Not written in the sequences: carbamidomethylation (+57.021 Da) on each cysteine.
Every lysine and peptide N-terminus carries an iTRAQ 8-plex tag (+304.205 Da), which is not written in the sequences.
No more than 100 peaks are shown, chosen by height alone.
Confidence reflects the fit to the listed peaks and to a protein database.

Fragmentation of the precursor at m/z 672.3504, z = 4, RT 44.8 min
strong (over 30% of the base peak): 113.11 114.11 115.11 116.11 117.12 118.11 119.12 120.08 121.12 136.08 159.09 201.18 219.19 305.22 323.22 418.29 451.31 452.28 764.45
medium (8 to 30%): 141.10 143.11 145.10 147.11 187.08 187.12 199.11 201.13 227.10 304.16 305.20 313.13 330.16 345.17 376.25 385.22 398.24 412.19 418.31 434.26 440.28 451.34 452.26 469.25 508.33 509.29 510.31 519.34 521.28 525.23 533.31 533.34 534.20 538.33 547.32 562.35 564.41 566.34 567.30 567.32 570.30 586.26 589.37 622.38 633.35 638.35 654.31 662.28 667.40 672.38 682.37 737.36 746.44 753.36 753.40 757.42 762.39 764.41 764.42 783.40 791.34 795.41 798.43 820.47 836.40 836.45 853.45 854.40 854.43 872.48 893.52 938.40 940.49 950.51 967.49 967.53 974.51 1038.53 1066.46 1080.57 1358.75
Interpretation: FGEN[Deamidated]TIIGNIDTGVWPESK
Assignment confidence: 0.98
Molecular formula: C107[13C]14H188N28[15N]2O38; Monoisotopic mass: 2685.4111 Da; Precursor mass error: -14.4 ppm; Explained intensity: 38%; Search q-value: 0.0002; Protein: Subtilisin-like protease (Ahy_B04g073476, A0A444ZQH8); Protein's organism: Arachis hypogaea; Measured neutral mass: 2685.372 Da; Order not shown by the fragments: G2-E3, G8-V14, E17-S18
Assigned peaks: 451.31 [y1] | 667.40 [y3] | 764.45 [y4] | 950.51 [y5] | 967.53 [y15(2+)] | 452.28 [b1] | 638.35 [b3] | 753.36 [b4] | 854.43 [b5] | 967.49 [b6] | 1080.57 [b7] | 746.44 [y4-H2O] | 795.41 [y12-NH3(2+)] | 836.40 [b5-H2O] | 330.16 [internal N[Deamidated]TI] | 159.09 [W immonium] | 113.11 [tag reporter] | 114.11 [tag reporter] | 115.11 [tag reporter] | 116.11 [tag reporter] | 117.12 [tag reporter] | 118.11 [tag reporter] | 119.12 [tag reporter] | 121.12 [tag reporter]

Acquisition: Sampled organism(s): Arachis hypogaea. Recorded for this sample: run type: fraction series; material: shell; extract: high-pH reversed-phase peptide fraction; itraq channels: mixed treatment conditions. Cleaved with trypsin. Instrument of acquisition: TripleTOF 5600.